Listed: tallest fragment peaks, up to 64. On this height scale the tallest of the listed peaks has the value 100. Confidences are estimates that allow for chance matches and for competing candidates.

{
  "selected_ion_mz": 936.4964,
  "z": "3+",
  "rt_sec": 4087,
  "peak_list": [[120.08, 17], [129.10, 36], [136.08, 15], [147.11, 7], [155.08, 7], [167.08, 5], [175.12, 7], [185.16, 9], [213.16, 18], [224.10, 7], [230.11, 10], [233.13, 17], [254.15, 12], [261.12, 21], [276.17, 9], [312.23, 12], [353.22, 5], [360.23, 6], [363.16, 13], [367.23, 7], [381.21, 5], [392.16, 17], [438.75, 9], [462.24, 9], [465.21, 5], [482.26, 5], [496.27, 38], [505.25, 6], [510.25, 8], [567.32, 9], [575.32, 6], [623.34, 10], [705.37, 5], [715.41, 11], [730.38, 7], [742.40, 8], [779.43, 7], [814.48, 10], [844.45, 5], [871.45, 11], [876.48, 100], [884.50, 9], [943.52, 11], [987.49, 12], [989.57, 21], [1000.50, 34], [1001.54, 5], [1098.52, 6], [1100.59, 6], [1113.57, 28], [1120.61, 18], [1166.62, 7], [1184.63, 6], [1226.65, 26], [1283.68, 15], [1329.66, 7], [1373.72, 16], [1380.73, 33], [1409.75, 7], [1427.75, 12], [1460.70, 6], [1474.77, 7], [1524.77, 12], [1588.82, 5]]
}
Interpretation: VSFKPGVVEGPSVGSPYMLPGVIEAYK (secure, 99%)
Chemical formula: C131H203N29O37S; Theoretical neutral mass: 2806.4615 Da; Backbone bonds with an ion: 14 of 26; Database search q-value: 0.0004; Precursor neutral mass: 2806.467 Da
What each peak is: y1 147.11, y3 381.21, y4 510.25, y5 623.34, y7 779.43, y8 876.48, y8 2+ 438.75, y9 989.57, y10 1120.61, y12 1380.73, y14 1524.77, b7 715.41, b8 814.48, b9 943.52, b12 1184.63, b15 1427.75, y1-H2O 129.10, b12-H2O 1166.62, b15-H2O 1409.75, b15-H2O 2+ 705.37, int(PG) 155.08, int(VI-CO) 185.16, int(VI) 213.16, int(PY-CO) 233.13, int(PGV) 254.15, int(PY) 261.12, int(FK) 276.17, int(PGVV) 353.22, int(LPGV) 367.23, int(PYM) 392.16, int(PGVVE) 482.26, int(PYML) 505.25, int(PGVIEA) 567.32, imm F 120.08, imm Y 136.08

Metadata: Recorded for this sample: organism: Metallosphaera javensis and Candidatus Micrarchaeota ARM-1; material: whole cells; treatment: co-culture with symbiont ARM-1. Digestion: trypsin. Tandem mass spectra were obtained on Orbitrap Exploris 480 by means of HCD fragmentation.